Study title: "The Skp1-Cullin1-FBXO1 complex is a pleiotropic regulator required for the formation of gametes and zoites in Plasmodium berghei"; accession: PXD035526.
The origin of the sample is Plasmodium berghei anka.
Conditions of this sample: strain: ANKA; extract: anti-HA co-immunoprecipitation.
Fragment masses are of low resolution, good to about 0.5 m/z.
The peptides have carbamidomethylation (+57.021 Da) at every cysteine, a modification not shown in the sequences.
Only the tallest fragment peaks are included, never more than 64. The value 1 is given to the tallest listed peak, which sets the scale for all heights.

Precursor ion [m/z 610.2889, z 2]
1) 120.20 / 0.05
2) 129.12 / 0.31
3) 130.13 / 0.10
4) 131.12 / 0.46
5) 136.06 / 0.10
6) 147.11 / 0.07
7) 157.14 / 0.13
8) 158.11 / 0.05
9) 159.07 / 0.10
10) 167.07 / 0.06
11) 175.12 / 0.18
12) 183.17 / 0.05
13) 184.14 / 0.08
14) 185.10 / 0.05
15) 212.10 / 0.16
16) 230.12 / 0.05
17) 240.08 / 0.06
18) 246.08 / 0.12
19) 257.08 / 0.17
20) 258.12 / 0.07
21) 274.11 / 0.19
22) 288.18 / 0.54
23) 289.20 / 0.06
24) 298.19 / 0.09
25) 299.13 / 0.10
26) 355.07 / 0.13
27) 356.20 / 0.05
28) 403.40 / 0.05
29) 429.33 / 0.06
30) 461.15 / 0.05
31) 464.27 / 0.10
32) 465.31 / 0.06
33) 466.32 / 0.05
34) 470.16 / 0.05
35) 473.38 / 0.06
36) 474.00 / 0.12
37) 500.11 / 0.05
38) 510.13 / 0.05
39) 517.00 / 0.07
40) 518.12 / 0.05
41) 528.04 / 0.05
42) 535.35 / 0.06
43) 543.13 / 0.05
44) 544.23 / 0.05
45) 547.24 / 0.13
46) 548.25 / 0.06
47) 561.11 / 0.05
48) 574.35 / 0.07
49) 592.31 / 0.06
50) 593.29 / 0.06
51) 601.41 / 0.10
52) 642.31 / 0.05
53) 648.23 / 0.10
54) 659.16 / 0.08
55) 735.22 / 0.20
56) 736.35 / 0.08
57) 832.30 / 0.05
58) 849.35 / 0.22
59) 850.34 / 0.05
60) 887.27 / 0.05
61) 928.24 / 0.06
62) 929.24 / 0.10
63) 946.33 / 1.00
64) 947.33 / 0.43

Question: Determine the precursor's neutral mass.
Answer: 1218.563 Da, from (m/z − 1.00728) × 2.

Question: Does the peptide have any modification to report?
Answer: None to report.

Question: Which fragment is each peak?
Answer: 946.33 y9; 288.18 y2; 947.33 y9 iso1; 849.35 y8; 735.22 y7; 274.11 b2; 175.12 y1; 257.08 b2-NH3; 157.14 y1-H2O; 547.24 y5; 474.00 y9²⁺; 246.08 a2; 601.41 prec-H2O²⁺; 648.23 y6; 736.35 y7 iso1; 548.25 y5 iso1; 832.30 y8-NH3; 850.34 y8 iso1

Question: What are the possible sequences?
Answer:
  LCPNSTGSDIR, 99%

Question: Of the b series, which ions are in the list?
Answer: b2.